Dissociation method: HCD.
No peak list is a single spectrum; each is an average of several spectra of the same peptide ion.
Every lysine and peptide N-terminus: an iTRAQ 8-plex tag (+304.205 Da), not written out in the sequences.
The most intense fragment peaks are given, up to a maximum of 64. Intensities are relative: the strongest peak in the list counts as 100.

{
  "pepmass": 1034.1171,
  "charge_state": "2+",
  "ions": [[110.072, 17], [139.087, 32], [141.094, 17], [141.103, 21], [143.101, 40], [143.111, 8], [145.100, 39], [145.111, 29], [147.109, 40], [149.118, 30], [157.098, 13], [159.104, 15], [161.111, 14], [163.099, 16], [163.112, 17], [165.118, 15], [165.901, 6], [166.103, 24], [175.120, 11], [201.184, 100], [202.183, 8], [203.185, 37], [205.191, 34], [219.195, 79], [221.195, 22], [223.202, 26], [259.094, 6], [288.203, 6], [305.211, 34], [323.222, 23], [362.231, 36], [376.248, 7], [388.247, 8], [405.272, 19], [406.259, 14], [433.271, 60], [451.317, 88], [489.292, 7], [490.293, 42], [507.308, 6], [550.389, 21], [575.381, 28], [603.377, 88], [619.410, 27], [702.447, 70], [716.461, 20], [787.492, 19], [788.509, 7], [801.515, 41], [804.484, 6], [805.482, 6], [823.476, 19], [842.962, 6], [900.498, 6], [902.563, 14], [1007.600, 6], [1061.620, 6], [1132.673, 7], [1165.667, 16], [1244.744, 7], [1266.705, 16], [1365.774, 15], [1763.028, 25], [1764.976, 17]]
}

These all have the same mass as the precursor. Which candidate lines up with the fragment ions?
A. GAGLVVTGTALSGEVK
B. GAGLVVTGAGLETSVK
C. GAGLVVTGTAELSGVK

The answer is A. Number of matched b and y ions: 15 for A, 12 for B and 13 for C.

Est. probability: 99%
Fragment assignments: y1 = 451.32, y2 = 550.39, y5 = 823.48, y7 = 1007.60, y9 = 1165.67, y10 = 1266.71, y11 = 1365.77, b1 = 362.23, b2 = 433.27, b3 = 490.29, b4 = 603.38, b5 = 702.45, b6 = 801.52, b7 = 902.56, b11 = 1244.74, y5-H2O = 805.48, a2 = 405.27, a4 = 575.38, intact tag = 305.21